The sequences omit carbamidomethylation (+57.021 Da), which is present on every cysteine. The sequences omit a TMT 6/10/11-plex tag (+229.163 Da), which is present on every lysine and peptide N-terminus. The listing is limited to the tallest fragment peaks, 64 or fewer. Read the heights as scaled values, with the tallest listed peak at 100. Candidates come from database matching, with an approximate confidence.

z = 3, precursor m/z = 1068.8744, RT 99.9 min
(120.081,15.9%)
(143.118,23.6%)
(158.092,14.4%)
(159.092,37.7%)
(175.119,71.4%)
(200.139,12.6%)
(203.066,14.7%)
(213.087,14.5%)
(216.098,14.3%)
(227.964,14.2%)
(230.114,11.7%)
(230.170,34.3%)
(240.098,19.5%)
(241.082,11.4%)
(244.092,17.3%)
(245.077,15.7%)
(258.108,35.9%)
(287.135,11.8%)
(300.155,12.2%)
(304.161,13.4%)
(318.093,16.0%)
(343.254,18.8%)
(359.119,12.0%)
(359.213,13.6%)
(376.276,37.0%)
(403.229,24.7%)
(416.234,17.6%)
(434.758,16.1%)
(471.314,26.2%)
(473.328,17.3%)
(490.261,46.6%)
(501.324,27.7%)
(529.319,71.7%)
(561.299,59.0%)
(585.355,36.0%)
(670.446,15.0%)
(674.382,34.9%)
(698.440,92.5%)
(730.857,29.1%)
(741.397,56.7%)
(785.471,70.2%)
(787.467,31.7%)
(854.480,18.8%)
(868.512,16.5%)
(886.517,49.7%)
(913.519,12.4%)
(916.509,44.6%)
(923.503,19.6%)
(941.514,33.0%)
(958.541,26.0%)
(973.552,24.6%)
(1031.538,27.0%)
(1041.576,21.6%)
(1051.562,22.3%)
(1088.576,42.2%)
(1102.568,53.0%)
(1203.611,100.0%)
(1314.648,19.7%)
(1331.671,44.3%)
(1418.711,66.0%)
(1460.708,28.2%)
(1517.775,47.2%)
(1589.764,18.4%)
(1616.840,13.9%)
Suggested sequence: LQNLSTSDDQEQVVSQTADELLASVER - very strong
Modified residues: only the fixed ones
Molecular formula: C130[13C]4H223N36[15N]O53
Monoisotopic mass: 3203.5996 Da
Intensity explained: 69%
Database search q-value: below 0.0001
From protein: Ankyrin repeat domain-containing protein 54 (Dmel\CG10809, Q9VT59)
Taxon: Drosophila melanogaster
Observed mass: 3203.601 Da
Order taken from the database: S15-T17
Interpreted peaks: 175.119 is y1; 304.161 is y2; 403.229 is y3; 490.261 is y4; 561.299 is y5; 674.382 is y6; 787.467 is y7; 916.509 is y8; 1031.538 is y9; 1102.568 is y10; 1418.711 is y13; 1517.775 is y14; 1616.840 is y15; 343.254 is b1; 471.314 is b2; 585.355 is b3; 698.440 is b4; 785.471 is b5; 886.517 is b6; 973.552 is b7; 1088.576 is b8; 1203.611 is b9; 1331.671 is b10; 1460.708 is b11; 158.092 is y1-NH3; 287.135 is y2-NH3; 868.512 is b6-H2O; 1314.648 is b10-NH3; 670.446 is a4; 203.066 is internal-SD; 216.098 is internal-SQ; 230.114 is internal-QT; 240.098 is internal-QE-H2O; 244.092 is internal-DQ; 245.077 is internal-DE; 258.108 is internal-QE; 318.093 is internal-SDD; 359.119 is internal-DDQ; 230.170 is whole tag

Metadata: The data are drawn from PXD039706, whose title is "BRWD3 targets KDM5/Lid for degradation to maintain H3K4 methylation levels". Origin (species): Drosophila melanogaster. Recorded for this sample: material: embryos; time: 18-24 h after egg laying; extract: anti-HA immunoprecipitation; mixed conditions: BRWD3-HA IP and Oregon-R control IP, 3 replicates each. Digestion of the proteins employed trypsin. The instrument was Orbitrap Fusion, and the fragmentation method was HCD.